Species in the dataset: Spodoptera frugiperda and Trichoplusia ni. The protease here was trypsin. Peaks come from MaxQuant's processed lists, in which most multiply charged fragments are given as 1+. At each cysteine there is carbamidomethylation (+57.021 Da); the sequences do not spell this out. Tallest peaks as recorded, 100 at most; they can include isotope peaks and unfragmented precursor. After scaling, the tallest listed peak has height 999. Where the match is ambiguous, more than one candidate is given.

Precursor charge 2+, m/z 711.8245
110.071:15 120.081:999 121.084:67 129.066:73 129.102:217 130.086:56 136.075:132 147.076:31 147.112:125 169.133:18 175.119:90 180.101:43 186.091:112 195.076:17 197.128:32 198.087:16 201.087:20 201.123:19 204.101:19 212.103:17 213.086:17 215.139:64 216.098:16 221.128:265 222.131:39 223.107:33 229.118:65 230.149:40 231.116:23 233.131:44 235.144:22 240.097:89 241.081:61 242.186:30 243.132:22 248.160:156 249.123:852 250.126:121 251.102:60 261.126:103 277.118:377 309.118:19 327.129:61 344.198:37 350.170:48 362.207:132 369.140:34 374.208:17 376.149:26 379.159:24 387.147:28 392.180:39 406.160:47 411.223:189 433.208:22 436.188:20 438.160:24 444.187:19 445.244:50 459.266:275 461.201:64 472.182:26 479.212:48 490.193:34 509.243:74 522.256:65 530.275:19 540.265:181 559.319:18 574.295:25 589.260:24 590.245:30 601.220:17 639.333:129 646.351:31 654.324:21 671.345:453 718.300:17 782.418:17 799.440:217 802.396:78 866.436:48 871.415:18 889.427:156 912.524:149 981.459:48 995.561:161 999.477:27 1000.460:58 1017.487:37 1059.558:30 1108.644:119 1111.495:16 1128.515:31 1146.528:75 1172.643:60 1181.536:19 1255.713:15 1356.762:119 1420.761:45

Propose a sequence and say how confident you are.
FEEQSYVEYTK
Certainty: 99%

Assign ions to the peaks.
| m/z | ion |
|---|---|
| 120.081 | imm. F |
| 121.084 | imm. F isotope |
| 129.102 | y1-H2O |
| 130.086 | y1-NH3 |
| 136.075 | imm. Y |
| 147.112 | y1 |
| 198.087 | internal QS-H2O |
| 201.123 | internal VE-CO |
| 216.098 | internal QS |
| 223.107 | internal SY-CO |
| 229.118 | internal VE |
| 230.149 | y2-H2O |
| 248.160 | y2 |
| 249.123 | a2 |
| 250.126 | a2 isotope |
| 251.102 | internal SY |
| 277.118 | b2 |
| 350.170 | internal SYV |
| 369.140 | internal EEQ-H2O |
| 379.159 | internal QSY |
| 387.147 | internal EEQ |
| 392.180 | internal YVE |
| 406.160 | b3 |
| 411.223 | y3 |
| 479.212 | internal SYVE |
| 509.243 | y8^2+ |
| 522.256 | y4-H2O |
| 540.265 | y4 |
| 639.333 | y5 |
| 802.396 | y6 |
| 871.415 | y7-H2O |
| 889.427 | y7 |
| 999.477 | y8-H2O |
| 1000.460 | y8-NH3 |
| 1017.487 | y8 |
| 1128.515 | y9-H2O |
| 1146.528 | y9 |

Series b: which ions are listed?
b2 and b3.

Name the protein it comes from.
HEAT repeat-containing protein 1 (LOC118273315, A0A9R0DAE5, Spodoptera frugiperda), residues 1184 to 1194 (not unique: other genes encoding it, 2).